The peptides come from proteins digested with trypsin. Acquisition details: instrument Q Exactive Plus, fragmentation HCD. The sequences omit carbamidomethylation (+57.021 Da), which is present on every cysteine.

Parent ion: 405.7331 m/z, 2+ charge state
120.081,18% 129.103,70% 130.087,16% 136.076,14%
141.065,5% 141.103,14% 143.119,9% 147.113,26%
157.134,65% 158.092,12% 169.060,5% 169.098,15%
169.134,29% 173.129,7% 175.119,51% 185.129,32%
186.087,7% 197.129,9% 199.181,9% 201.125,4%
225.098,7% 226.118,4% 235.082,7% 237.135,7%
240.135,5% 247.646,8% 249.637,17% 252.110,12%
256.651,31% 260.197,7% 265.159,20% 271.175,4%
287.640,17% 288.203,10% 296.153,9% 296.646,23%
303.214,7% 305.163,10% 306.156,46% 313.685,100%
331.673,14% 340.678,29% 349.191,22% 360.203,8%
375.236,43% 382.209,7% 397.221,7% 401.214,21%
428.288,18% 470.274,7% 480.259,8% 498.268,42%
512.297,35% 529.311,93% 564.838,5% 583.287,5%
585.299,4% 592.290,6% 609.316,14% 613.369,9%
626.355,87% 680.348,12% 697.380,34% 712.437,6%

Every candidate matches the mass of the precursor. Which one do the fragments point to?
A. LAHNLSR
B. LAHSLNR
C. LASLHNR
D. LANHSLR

D. Compare the matched b and y ions: 5 for A, 4 for B, 4 for C and 8 for D.

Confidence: confident
Assignments: a2+ at 157.134; y1+ at 175.119; y3+ at 375.236; y4+ at 512.297; y6+ at 697.380; b2+ at 185.129; y4++ at 256.651; y6-NH3++ at 340.678; y6++ at 349.191; y5-NH3+ at 609.316; y6-NH3+ at 680.348; y1-NH3+ at 158.092; y2+ at 288.203; y5-NH3++ at 305.163; y4-H2O++ at 247.646; parent-NH3++ at 397.221; a3+ at 271.175